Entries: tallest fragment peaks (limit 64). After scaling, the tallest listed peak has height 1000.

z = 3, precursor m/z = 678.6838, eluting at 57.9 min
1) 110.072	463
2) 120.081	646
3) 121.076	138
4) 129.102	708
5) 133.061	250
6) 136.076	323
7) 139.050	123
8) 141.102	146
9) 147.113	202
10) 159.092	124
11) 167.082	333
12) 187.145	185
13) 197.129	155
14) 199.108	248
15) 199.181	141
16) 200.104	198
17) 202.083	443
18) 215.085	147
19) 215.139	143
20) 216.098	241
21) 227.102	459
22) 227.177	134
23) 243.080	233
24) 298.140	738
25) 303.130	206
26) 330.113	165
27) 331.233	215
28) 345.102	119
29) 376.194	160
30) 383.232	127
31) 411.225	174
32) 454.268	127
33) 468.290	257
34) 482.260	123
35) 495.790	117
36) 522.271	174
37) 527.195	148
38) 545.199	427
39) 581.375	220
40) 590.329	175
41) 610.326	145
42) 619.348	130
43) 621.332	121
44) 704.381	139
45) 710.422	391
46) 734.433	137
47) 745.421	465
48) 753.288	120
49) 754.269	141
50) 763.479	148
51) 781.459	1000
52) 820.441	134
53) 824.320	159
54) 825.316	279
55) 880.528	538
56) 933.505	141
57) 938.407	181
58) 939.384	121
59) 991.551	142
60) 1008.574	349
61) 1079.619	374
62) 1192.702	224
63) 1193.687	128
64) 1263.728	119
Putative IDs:
  [Gln->pyro-Glu]-QMSNTPEALAQVAELHALK 0.99
Calculated mass: 2033.0252 Da
Bond coverage: 14 of 18
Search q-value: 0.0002
Measured neutral mass: 2033.030 Da
Peak assignments:
1) 110.072	463 [imm. H]
2) 120.081	646 [?]
3) 121.076	138 [?]
4) 129.102	708 [y1-H2O]
5) 133.061	250 [?]
6) 136.076	323 [?]
7) 139.050	123 [?]
8) 141.102	146 [?]
9) 147.113	202 [y1]
10) 159.092	124 [?]
11) 167.082	333 [?]
12) 187.145	185 [?]
13) 197.129	155 [?]
14) 199.108	248 [int. TP]
15) 199.181	141 [?]
16) 200.104	198 [int. AQ]
17) 202.083	443 [int. SN]
18) 215.085	147 [a2]
19) 215.139	143 [?]
20) 216.098	241 [int. NT]
21) 227.102	459 [int. PE]
22) 227.177	134 [?]
23) 243.080	233 [b2]
24) 298.140	738 [int. PEA]
25) 303.130	206 [int. SNT]
26) 330.113	165 [b3]
27) 331.233	215 [y3]
28) 345.102	119 [?]
29) 376.194	160 [?]
30) 383.232	127 [?]
31) 411.225	174 [int. PEAL]
32) 454.268	127 [?]
33) 468.290	257 [y4]
34) 482.260	123 [int. PEALA]
35) 495.790	117 [y9-H2O^2]
36) 522.271	174 [?]
37) 527.195	148 [b5-H2O]
38) 545.199	427 [b5]
39) 581.375	220 [y5]
40) 590.329	175 [?]
41) 610.326	145 [?]
42) 619.348	130 [?]
43) 621.332	121 [?]
44) 704.381	139 [?]
45) 710.422	391 [y6]
46) 734.433	137 [?]
47) 745.421	465 [y14^2]
48) 753.288	120 [b7-H2O]
49) 754.269	141 [b7-NH3]
50) 763.479	148 [?]
51) 781.459	1000 [y7]
52) 820.441	134 [?]
53) 824.320	159 [b8-H2O]
54) 825.316	279 [b8-NH3]
55) 880.528	538 [y8]
56) 933.505	141 [?]
57) 938.407	181 [b9-NH3]
58) 939.384	121 [?]
59) 991.551	142 [y9-NH3]
60) 1008.574	349 [y9]
61) 1079.619	374 [y10]
62) 1192.702	224 [y11]
63) 1193.687	128 [?]
64) 1263.728	119 [y12]

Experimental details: Digestion: trypsin. Instrument: Q Exactive; fragmentation: HCD.